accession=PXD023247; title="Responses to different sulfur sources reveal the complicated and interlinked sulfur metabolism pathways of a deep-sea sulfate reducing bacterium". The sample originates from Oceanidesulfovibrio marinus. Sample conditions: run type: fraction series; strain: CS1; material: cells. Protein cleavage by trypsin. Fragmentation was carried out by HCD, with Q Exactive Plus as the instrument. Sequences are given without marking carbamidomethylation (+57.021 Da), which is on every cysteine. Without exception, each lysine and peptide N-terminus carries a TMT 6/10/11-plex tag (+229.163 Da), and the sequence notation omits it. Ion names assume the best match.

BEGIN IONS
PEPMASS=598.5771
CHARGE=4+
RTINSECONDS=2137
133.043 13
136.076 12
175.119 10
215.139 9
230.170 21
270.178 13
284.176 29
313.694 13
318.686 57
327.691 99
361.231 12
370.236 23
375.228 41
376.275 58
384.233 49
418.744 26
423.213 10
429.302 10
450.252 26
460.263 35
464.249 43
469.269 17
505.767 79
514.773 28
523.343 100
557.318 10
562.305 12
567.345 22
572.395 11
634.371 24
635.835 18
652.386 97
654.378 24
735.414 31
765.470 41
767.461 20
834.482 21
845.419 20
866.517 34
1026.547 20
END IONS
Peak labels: 376.275 (y(1)); 572.395 (y(3)); 634.371 (y(10)-18^2); 136.076 (immonium Y); 230.170 (intact tag)
ID: GSVIYGENGETEVPSAPVK 0.60